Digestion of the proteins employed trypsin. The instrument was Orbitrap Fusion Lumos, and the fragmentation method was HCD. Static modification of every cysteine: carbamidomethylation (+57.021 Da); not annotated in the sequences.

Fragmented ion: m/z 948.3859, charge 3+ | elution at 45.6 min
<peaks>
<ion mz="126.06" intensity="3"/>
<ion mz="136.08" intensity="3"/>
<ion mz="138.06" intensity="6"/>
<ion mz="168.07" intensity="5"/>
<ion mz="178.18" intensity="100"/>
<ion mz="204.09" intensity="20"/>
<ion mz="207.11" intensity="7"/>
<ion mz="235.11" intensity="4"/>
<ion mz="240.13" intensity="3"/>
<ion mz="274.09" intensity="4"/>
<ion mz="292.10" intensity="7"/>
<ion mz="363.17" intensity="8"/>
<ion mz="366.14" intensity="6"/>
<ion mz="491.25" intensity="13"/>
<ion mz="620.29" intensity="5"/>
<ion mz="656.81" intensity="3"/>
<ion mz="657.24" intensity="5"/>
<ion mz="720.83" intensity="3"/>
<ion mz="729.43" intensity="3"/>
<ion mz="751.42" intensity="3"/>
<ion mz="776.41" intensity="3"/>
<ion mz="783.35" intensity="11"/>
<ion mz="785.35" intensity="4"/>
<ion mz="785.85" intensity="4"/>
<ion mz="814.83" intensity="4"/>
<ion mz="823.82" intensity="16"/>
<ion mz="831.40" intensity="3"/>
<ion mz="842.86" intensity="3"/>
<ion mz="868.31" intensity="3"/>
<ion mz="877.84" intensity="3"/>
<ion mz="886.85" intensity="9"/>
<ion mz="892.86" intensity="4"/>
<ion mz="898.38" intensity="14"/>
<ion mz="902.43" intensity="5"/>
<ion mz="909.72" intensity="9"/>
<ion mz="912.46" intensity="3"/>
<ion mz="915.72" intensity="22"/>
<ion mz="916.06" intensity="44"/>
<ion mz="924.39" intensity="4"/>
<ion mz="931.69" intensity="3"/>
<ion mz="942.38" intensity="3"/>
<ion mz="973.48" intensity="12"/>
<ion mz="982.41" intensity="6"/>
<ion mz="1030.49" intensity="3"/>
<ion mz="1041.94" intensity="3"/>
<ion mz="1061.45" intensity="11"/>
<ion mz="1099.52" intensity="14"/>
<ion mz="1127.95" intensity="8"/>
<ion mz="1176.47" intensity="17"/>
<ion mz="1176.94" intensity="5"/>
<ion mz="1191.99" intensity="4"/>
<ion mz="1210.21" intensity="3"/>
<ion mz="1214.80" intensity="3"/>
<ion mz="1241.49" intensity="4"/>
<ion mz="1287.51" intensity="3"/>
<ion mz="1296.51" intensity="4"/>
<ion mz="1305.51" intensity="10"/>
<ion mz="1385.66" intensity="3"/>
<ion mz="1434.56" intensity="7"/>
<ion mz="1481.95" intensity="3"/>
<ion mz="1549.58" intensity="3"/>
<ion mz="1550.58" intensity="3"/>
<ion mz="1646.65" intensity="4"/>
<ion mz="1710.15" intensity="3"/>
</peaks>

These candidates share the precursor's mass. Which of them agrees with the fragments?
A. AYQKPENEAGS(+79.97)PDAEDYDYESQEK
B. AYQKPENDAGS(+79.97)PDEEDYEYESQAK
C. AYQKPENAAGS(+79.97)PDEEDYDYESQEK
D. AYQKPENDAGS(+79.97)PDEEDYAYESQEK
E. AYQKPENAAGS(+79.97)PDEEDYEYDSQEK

C. For the b and y ions, the match counts are 11 for A, 5 for B, 18 for C, 8 for D and 16 for E.

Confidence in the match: 0.99
Peak identities:
136.08 → imm. Y
207.11 → a2
235.11 → b2
363.17 → b3
491.25 → y4
620.29 → y5
720.83 → b14-H3PO4^2
783.35 → y6
785.35 → b15-H3PO4^2
785.85 → b15-H3PO4^2 13C
814.83 → y13-H2O^2
823.82 → y13^2
831.40 → b7
842.86 → b16-H3PO4^2
886.85 → y15-H3PO4^2
898.38 → y7
902.43 → b8
915.72 → p-H3PO4^3
916.06 → p-H3PO4^3 13C
924.39 → b17-H3PO4^2
942.38 → p-H2O^3
973.48 → b9
1030.49 → b10
1061.45 → y8
1099.52 → b11-H3PO4
1127.95 → b20-H3PO4^2
1176.47 → y9
1176.94 → b20^2
1287.51 → y10-H2O
1296.51 → y22-NH3^2
1305.51 → y10
1434.56 → y11
1549.58 → y12
1550.58 → y12 13C
1646.65 → y13